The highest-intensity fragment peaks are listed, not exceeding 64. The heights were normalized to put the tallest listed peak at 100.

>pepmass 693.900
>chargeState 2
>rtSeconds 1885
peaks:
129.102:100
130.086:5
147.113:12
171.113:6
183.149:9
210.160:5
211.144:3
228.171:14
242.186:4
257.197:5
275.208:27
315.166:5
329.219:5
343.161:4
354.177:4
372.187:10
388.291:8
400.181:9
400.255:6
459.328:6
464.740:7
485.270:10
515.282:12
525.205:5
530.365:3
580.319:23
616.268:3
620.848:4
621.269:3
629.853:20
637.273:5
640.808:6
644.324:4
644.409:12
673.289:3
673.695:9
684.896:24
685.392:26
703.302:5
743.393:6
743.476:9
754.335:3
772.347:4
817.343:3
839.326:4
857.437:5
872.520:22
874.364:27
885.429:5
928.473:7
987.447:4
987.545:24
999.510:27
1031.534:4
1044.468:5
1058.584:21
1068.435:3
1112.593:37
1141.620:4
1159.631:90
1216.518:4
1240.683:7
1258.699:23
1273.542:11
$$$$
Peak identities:
ion	m/z
y1 +K	147.11
y2 +K	275.21
y3 +I	388.29
y4 +A	459.33
y5 +A	530.37
y6 +N	644.41
y7 +V	743.48
y8 +E	872.52
y9 +D	987.55
y10 +A	1058.58
y11 +T	1159.63
y11^2+	580.32
y12 +V	1258.70
y12^2+	629.85
b2 +KV	228.17
b3 +T	329.22
b4 +A	400.26
b5 +D	515.28
b6 +E	644.32
b7 +V	743.39
b8 +N	857.44
b9 +A	928.47
b9^2+	464.74
b10 +A	999.51
b11 +I	1112.59
b12 +K	1240.68
b12^2+	620.85
y1-H2O	129.10
y1-NH3	130.09
y2-H2O	257.20
y9-H2O^2+	485.27
y11-H2O	1141.62
b2-H2O	210.16
b2-NH3	211.14
p-H2O^2+	684.90
p-NH3^2+	685.39
internal IK	242.19
internal EVN	343.16
Hits:
- KVTADEVNAAIKK - 0.99
Calculated mass: 1385.7878 Da
Protein match: Glyceraldehyde-3-phosphate dehydrogenase (gap, A0A241RMA5)
Protein positions: 257-269
Precursor neutral mass: 1385.785 Da

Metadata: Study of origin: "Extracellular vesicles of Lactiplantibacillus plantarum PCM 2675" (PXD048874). Sample details: organism: Lactiplantibacillus plantarum; strain: PCM 2675; material: extracellular vesicles; medium: MRS agar. Digestion was done with trypsin. MS instrument: Q Exactive HF.